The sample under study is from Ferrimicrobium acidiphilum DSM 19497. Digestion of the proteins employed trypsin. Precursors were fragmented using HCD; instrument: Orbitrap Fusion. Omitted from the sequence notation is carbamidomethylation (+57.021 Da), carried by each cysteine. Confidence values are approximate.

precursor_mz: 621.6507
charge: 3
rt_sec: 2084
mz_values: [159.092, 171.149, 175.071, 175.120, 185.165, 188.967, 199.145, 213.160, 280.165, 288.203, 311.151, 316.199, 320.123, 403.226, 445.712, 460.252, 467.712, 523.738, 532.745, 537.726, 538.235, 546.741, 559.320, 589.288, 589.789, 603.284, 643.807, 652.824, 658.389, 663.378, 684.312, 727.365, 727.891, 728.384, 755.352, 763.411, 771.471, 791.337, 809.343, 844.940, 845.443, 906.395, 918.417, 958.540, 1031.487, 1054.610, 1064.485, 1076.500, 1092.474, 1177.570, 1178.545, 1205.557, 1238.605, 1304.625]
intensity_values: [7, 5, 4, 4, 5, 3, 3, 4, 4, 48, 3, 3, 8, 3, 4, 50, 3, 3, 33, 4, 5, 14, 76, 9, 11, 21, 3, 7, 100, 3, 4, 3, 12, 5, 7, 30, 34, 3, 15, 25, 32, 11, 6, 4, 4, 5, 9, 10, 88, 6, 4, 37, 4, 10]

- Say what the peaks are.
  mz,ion
175.120,y1
288.203,y2
403.226,y3
460.252,y4
559.320,y5
280.165,y5++
658.389,y6
771.471,y7
1054.610,y9
727.891,y12++
763.411,y13++
844.940,y14++
175.071,b2
809.343,b7
906.395,b8
1092.474,b9
546.741,b9++
1205.557,b10
603.284,b10++
1304.625,b11
652.824,b11++
320.123,b3-H2O
791.337,b7-H2O
643.807,b11-H2O++
1064.485,a9
1177.570,a10
171.149,internal VV-CO
185.165,internal IV-CO
199.145,internal VV
213.160,internal IV
159.092,imm W
845.443,y14++ 13C

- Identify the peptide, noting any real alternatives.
  SSYAERDPWIVVGDLR
Confidence in the match: 0.99